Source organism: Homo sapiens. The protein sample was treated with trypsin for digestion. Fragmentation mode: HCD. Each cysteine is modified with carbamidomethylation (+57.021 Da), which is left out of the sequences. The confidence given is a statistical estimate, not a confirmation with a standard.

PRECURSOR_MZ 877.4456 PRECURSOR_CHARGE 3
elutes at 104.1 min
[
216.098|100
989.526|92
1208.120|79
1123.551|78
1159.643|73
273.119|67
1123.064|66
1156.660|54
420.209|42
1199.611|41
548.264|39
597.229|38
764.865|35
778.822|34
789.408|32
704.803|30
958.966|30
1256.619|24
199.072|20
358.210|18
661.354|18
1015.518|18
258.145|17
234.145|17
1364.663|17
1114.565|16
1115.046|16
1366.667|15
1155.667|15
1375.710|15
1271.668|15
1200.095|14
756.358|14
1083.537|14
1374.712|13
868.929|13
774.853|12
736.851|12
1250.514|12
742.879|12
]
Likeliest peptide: SQGLSQLYHNQSQGLLSQLQGQ[Deamidated]SK
Match probability: 98%
Calculated mass: 2629.3096 Da; Precursor mass error: +2.0 ppm; Explained intensity: 69%; Taxon: Homo sapiens; Order taken from the database: S1-Q2, S5-Q6, Y8-Q11, S12-Q13, L16-S17, G21-Q22, S23-K24
Interpreted peaks: 234.145 y2 +SK | 420.209 y4 +GQ[Deamidated] | 548.264 y5 +Q | 661.354 y6 +L | 789.408 y7 +Q | 989.526 y9 +LS | 1159.643 y11 +GL | 1374.712 y13 +SQ | 958.966 y17^2 | 1015.518 y18^2 +L | 1123.064 y20^2 +SQ | 1208.120 y22^2 +GL | 216.098 b2 +SQ | 273.119 b3 +G | 1256.619 b11 | 764.865 b14^2 +SQG | 742.879 y14-H2O^2 | 1114.565 y20-NH3^2 | 1199.611 y22-NH3^2 | 199.072 b2-NH3 | 756.358 b14-NH3^2 | 868.929 b16-H2O^2 | 258.145 int GLS | 1375.710 y13 iso1